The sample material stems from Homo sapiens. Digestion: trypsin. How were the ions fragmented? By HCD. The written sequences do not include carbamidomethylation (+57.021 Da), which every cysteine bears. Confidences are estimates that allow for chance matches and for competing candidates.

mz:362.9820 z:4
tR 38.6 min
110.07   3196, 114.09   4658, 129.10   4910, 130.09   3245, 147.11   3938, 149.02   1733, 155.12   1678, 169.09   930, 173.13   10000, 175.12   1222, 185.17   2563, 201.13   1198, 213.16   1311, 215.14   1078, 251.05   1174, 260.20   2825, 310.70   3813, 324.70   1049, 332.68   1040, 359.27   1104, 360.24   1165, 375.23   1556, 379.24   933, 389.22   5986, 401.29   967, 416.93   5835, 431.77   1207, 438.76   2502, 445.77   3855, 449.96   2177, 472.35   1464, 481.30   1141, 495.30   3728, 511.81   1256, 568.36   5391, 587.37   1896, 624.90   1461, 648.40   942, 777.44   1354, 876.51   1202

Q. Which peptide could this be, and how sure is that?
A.
1. TVIIRQHEIVLK (confidence 0.99)

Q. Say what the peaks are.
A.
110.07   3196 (imm(H)), 114.09   4658 (?), 129.10   4910 (y1-H2O), 130.09   3245 (y1-NH3), 147.11   3938 (y1), 149.02   1733 (?), 155.12   1678 (?), 169.09   930 (?), 173.13   10000 (a2), 175.12   1222 (?), 185.17   2563 (VI-CO internal), 201.13   1198 (b2), 213.16   1311 (VI internal), 215.14   1078 (?), 251.05   1174 (?), 260.20   2825 (y2), 310.70   3813 (?), 324.70   1049 (?), 332.68   1040 (?), 359.27   1104 (y3), 360.24   1165 (?), 375.23   1556 (?), 379.24   933 (y9+++), 389.22   5986 (?), 401.29   967 (?), 416.93   5835 (y10+++), 431.77   1207 (?), 438.76   2502 (?), 445.77   3855 (?), 449.96   2177 (y11+++), 472.35   1464 (y4), 481.30   1141 (?), 495.30   3728 (?), 511.81   1256 (y8++), 568.36   5391 (y9++), 587.37   1896 (?), 624.90   1461 (y10++), 648.40   942 (?), 777.44   1354 (?), 876.51   1202 (?)

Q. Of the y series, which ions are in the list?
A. y1, y2, y3, y4, y8, y9, y10 and y11.